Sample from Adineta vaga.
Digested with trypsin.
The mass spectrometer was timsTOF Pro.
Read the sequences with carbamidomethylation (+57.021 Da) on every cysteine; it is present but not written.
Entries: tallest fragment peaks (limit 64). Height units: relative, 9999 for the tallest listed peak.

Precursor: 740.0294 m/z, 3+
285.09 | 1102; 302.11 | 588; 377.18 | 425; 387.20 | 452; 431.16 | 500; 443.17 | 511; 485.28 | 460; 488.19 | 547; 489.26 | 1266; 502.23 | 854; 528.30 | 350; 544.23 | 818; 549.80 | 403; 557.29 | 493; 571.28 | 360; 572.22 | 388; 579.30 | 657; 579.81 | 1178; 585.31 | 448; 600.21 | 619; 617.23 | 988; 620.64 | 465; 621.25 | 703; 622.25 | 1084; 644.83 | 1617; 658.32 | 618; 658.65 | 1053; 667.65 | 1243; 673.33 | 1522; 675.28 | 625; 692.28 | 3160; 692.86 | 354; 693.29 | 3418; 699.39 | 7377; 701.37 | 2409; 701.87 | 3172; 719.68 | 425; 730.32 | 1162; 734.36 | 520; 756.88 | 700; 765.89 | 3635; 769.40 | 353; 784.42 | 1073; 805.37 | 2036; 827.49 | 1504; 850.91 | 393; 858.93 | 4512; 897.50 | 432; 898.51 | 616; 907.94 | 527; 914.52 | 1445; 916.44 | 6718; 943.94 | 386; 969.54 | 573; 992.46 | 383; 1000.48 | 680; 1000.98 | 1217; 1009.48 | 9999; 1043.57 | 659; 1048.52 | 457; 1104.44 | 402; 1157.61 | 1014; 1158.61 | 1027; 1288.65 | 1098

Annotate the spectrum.
y3 at 489.26, y5 at 699.39, y6 at 827.49, y7 at 914.52, y8 at 1043.57, y9 at 1157.61, y9(2+) at 579.30, y10 at 1288.65, y10(2+) at 644.83, y11(2+) at 701.37, y12(2+) at 765.89, y13(2+) at 858.93, y14(2+) at 916.44, y15(2+) at 1009.48, y15(3+) at 673.33, b3 at 387.20, b4 at 502.23, y4-17 at 585.31, y7-17 at 897.50, y11-17(2+) at 692.86, y12-18(2+) at 756.88, y14-17(2+) at 907.94, y15-18(2+) at 1000.48, y15-17(2+) at 1000.98, parent-17(3+) at 734.36, internal WD at 302.11, internal DWE at 431.16, internal WDW at 488.19, internal WDWE at 617.23, y11(2+) 13C at 701.87, y9 13C at 1158.61

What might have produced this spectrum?
#1 TVWDWELMNESKPIWQR [secure]
Probably co-isolated: IATLEQQLAEAQLIAEDSDR (3+, m/z 738.71): y3 at 377.18, b5 at 528.30, y5 at 621.25, y6 at 692.28, b7 at 784.42, y7 at 805.37